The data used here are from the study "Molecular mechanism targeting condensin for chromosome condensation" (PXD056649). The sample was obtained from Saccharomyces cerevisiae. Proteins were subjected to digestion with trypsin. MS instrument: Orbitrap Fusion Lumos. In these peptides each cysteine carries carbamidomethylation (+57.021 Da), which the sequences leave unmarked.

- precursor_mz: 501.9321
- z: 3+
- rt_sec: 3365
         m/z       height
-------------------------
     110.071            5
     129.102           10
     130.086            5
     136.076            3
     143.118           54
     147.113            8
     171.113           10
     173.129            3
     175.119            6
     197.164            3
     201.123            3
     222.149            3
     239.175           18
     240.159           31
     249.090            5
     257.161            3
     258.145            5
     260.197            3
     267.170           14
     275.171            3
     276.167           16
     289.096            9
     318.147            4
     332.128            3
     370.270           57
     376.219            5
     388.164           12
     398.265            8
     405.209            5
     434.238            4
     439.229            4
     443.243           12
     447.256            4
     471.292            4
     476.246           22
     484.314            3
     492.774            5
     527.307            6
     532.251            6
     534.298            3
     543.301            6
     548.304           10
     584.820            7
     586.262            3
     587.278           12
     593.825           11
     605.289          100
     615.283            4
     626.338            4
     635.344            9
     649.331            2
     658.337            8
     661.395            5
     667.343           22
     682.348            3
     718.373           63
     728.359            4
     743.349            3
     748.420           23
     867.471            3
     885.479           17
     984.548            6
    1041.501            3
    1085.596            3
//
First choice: GLM(+15.99)TTVHSLTATQK
Reliability: confident, 99%
Chemical formula: C63H110N18O22S
Intensity explained: 38%
Bonds covered: 11 of 13
Taxon: Saccharomyces cerevisiae
What each peak is: 147.113 -> y1 | 275.171 -> y2 | 376.219 -> y3 | 447.256 -> y4 | 548.304 -> y5 | 748.420 -> y7 | 885.479 -> y8 | 443.243 -> y8 2+ | 984.548 -> y9 | 492.774 -> y9 2+ | 1085.596 -> y10 | 543.301 -> y10 2+ | 593.825 -> y11 2+ | 667.343 -> y12 2+ | 171.113 -> b2 | 318.147 -> b3 | 129.102 -> y1-H2O | 130.086 -> y1-NH3 | 257.161 -> y2-H2O | 258.145 -> y2-NH3 | 867.471 -> y8-H2O | 434.238 -> y8-H2O 2+ | 534.298 -> y10-H2O 2+ | 584.820 -> y11-H2O 2+ | 635.344 -> y12-CH4SO 2+ | 658.337 -> y12-H2O 2+ | 143.118 -> a2 | 439.229 -> int TTVH | 110.071 -> imm(H)